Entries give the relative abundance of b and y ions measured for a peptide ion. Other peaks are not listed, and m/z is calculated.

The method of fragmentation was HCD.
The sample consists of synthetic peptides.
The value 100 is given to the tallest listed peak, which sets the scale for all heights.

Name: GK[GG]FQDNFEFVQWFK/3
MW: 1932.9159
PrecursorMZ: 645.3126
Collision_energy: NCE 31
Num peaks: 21
147.11 14 y(1)
294.18 18 y(2)
300.17 18 b(2)
402.69 6 b(6)(2+)
427.73 6 y(6)(2+)
447.24 12 b(3)
476.22 11 b(7)(2+)
480.26 34 y(3)
540.74 2 b(8)(2+)
575.29 8 b(4)
608.32 44 y(4)
690.32 13 b(5)
707.39 48 y(5)
804.36 28 b(6)
854.46 100 y(6)
951.43 16 b(7)
983.50 50 y(7)
1080.47 12 b(8)
1130.57 8 y(8)
1227.54 5 b(9)
1326.61 2 b(10)

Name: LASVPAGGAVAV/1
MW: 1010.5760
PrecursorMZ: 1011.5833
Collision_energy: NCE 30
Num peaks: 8
185.13 10 b(2)
272.16 14 b(3)
473.27 3 y(6)
544.31 2 y(7)
641.36 100 y(8)
724.40 10 b(9)
740.43 5 y(9)
823.47 4 b(10)

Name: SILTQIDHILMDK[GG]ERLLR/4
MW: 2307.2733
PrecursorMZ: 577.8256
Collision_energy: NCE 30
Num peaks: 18
175.12 1 y(1)
201.12 18 b(2)
314.21 2 b(3)
464.79 4 y(6)(2+)
513.29 2 y(11)(3+)
551.63 2 y(12)(3+)
587.82 3 y(8)(2+)
589.33 3 y(13)(3+)
632.02 11 y(14)(3+)
644.36 7 y(9)(2+)
665.70 48 y(15)(3+)
700.91 4 y(10)(2+)
703.39 100 y(16)(3+)
769.44 9 y(11)(2+)
826.95 13 y(12)(2+)
883.49 12 y(13)(2+)
947.52 9 y(14)(2+)
998.04 3 y(15)(2+)